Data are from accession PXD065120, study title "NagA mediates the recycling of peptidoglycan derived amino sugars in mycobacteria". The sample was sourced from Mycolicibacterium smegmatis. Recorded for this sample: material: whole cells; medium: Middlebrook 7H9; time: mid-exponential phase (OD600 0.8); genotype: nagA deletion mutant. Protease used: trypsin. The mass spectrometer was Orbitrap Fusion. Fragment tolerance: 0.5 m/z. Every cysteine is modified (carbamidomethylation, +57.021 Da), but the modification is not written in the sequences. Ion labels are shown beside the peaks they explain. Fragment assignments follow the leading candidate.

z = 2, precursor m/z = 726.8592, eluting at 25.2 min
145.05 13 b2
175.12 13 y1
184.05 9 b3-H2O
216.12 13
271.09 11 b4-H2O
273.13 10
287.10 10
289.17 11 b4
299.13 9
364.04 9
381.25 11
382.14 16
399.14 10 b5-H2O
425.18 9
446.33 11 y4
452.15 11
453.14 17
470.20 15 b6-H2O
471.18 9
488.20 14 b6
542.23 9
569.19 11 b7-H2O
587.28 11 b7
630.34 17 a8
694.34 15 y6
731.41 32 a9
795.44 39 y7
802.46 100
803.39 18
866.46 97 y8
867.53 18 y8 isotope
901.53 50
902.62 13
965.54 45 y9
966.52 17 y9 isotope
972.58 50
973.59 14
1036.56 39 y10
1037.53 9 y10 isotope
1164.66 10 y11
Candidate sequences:
- GSGSQAVATTM(+15.99)ATVR (prob. 0.99)
Mods: oxidation on M11
Elemental formula: C57H101N19O23S
Theoretical neutral mass: 1451.7038 Da
Precursor mass error: +0.0 ppm
Matched intensity: 55%
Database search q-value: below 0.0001
Protein's organism: Mycolicibacterium smegmatis